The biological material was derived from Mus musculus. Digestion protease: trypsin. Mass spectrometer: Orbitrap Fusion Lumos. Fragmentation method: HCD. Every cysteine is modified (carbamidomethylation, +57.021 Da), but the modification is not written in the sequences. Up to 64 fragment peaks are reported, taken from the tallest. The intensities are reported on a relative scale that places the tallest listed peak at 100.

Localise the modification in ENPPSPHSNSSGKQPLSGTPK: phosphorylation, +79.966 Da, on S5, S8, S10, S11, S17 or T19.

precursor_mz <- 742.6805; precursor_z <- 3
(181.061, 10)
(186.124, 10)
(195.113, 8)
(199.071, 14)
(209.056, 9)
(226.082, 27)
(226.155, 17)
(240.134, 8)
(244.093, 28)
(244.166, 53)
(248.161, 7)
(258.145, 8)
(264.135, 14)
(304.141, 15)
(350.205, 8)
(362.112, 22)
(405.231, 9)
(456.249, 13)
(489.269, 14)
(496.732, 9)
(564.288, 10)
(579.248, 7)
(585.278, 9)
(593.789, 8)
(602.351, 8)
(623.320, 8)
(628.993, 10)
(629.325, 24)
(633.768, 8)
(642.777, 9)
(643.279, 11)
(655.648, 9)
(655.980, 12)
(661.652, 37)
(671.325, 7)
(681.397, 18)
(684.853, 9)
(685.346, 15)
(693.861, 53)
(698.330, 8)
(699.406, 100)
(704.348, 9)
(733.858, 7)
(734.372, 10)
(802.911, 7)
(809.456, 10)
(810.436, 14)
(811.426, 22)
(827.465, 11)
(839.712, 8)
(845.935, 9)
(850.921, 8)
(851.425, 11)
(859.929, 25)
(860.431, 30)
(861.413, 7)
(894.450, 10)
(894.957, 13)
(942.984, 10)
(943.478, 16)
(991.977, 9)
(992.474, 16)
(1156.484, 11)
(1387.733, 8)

Localization to S5 is in line with y16++ at 811.426 and y14 at 1387.733; localization to S8 is not. The ion evidence from y16++ at 811.426 and y14 at 1387.733 matches a modified S5 and not a modification on S10. y16++ at 811.426 and y14 at 1387.733 will fit S5 but will not fit S11. The modified site is S5, giving ENPPS(ph)PHSNSSGKQPLSGTPK.

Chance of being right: 0.98
Assigned peaks: 244.17 = y2, 489.27 = y5, 602.35 = y6, 699.41 = y7, 350.21 = y7++, 827.47 = y8, 1387.73 = y14, 811.43 = y16++, 991.98 = y19++, 661.65 = y19+++, 244.09 = b2, 226.16 = y2-H2O, 681.40 = y7-H2O, 809.46 = y8-H2O, 810.44 = y8-NH3, 405.23 = y8-H2O++, 802.91 = y16-NH3++, 845.94 = y17-H3PO4++, 894.45 = y18-H3PO4++, 942.98 = y19-H3PO4++, 226.08 = b2-H2O, 186.12 = internal GK, 195.11 = internal PP, 240.13 = internal LSG-H2O, 258.15 = internal LSG, 362.11 = internal PPS(ph), 456.25 = internal PLSGT, 894.96 = y18-H3PO4++ isotope, 943.48 = y19-H3PO4++ isotope, 992.47 = y19++ isotope